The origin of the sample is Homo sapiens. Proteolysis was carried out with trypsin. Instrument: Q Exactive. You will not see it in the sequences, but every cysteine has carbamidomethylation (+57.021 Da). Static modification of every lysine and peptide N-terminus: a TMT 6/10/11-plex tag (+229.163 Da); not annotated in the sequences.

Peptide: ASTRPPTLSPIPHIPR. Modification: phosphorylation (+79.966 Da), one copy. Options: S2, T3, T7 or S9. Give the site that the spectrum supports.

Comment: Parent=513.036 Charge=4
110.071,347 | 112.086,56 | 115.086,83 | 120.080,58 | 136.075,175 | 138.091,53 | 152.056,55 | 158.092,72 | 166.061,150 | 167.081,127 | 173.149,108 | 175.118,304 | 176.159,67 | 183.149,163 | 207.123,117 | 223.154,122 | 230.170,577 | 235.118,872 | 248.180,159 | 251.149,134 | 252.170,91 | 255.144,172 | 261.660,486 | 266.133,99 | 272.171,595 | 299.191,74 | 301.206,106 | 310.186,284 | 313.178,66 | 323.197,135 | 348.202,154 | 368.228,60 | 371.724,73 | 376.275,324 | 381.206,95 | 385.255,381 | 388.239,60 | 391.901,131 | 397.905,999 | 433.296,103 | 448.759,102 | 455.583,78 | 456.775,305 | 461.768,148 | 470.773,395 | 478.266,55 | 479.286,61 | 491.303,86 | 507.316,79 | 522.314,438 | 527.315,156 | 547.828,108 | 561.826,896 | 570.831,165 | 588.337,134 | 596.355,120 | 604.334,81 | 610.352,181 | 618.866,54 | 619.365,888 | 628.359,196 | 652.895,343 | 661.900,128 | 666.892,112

b7^2 at 470.773 and b8^2 at 527.315 can be matched with the modification on S9, but not with it on T7. The site that agrees with b4^2 at 323.197, b7^2 at 470.773 and b8^2 at 527.315 is S9 and not T3. It is S9, and not S2, that fits b4^2 at 323.197, b7^2 at 470.773 and b8^2 at 527.315. Answer: S9 (ASTRPPTLS[Phospho]PIPHIPR).

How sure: 0.95
Matched peaks: {"110.071": "immonium H", "112.086": "immonium R-NH3", "158.092": "y1-NH3", "175.118": "y1", "207.123": "internal PH-CO", "223.154": "internal HI-CO", "230.170": "whole tag", "235.118": "internal PH", "251.149": "internal HI", "255.144": "y2-NH3", "261.660": "y4^2", "272.171": "y2", "301.206": "b1", "310.186": "y5^2", "323.197": "b4^2", "348.202": "internal IPH", "368.228": "y3-NH3", "371.724": "b5^2", "385.255": "y3", "388.239": "b2", "461.768": "b7-H2O^2", "470.773": "b7^2", "522.314": "y4", "527.315": "b8^2", "561.826": "b9-H3PO4^2", "610.352": "b10-H3PO4^2", "619.365": "y5", "628.359": "b4-NH3", "666.892": "b11-H3PO4^2"}